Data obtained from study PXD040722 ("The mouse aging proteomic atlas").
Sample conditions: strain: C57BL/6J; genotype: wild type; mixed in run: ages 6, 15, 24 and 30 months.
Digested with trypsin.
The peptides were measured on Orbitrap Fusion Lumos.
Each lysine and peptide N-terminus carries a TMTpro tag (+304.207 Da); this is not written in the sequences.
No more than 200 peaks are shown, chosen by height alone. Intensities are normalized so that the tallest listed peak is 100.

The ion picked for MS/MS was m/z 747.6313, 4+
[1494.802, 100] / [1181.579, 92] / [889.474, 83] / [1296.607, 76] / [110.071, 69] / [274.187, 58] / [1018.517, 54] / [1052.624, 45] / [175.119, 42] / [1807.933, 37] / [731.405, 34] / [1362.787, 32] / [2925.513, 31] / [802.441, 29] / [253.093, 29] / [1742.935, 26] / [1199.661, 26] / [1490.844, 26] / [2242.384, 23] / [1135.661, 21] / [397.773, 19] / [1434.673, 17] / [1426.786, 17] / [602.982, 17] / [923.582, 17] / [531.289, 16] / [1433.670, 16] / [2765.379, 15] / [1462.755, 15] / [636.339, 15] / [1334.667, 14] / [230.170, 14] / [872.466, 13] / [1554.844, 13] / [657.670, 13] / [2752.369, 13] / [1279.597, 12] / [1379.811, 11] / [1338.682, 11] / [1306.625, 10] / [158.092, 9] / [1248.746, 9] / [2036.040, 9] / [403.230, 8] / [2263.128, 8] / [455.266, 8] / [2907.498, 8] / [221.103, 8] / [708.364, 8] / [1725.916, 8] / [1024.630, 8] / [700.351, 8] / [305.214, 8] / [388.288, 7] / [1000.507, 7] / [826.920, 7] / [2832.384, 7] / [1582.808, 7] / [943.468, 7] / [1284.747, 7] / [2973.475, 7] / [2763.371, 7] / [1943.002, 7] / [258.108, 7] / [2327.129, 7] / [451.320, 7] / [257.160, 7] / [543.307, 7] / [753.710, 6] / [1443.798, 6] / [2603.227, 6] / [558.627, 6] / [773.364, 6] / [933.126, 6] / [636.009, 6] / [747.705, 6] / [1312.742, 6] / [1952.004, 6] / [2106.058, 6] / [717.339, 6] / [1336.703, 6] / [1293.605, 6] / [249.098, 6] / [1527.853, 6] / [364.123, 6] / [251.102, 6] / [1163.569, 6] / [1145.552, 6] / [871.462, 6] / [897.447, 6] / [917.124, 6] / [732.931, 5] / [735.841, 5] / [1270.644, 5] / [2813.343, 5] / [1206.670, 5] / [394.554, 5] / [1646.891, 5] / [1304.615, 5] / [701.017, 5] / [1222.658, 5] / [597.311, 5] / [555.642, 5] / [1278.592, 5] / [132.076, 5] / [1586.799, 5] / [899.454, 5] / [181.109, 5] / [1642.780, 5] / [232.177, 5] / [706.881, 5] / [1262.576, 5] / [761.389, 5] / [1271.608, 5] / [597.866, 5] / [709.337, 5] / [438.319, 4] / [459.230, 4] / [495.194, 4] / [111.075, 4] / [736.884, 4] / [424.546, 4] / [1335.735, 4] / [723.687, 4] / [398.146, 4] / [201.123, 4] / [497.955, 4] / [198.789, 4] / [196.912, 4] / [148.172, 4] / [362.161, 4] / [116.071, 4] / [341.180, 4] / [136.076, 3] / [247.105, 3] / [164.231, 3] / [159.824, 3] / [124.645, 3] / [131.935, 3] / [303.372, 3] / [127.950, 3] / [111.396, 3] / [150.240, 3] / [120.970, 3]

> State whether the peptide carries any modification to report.
Yes, report oxidation on M5.

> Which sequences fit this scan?
GKEEM[+15.9949]LNQHDYESASLQEVR
Assignment confidence: very high
Alternative assignments: nothing close

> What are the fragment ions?
110.071 imm(H), 111.075 imm(H) isotope, 136.076 imm(Y), 158.092 y1-NH3, 175.119 y1, 201.123 internal SL, 253.093 internal HD, 257.160 y2-NH3, 258.108 internal QE, 274.187 y2, 305.214 cleaved tag, 397.773 b2^2+, 403.230 y3, 495.194 internal NQHD, 531.289 y4, 602.982 b10^3+, 700.351 b12^3+, 717.339 y12^2+, 731.405 y6, 802.441 y7, 871.462 y8-H2O, 889.474 y8, 923.582 b3, 1000.507 y9-H2O, 1018.517 y9, 1024.630 a4, 1052.624 b4, 1135.661 b5-CH4SO, 1163.569 y10-H2O, 1181.579 y10, 1199.661 b5, 1248.746 b6-CH4SO, 1278.592 y11-H2O, 1284.747 a6, 1296.607 y11, 1312.742 b6, 1362.787 b7-CH4SO, 1426.786 b7, 1433.670 y12, 1434.673 y12 isotope, 1490.844 b8-CH4SO, 1554.844 b8, 1742.935 b10-CH4SO, 2327.129 b15-NH3

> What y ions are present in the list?
y1, y2, y3, y4, y6, y7, y8, y9, y10, y11 and y12.

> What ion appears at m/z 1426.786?
Assignment for m/z 1426.786: b7, i.e. the first 7 residues (GKEEMLN), charge 1+.

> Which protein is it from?
Alpha-actinin-3 (Actn3, O88990), residues 425 to 444.

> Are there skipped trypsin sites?
1; cleavage was missed after K2.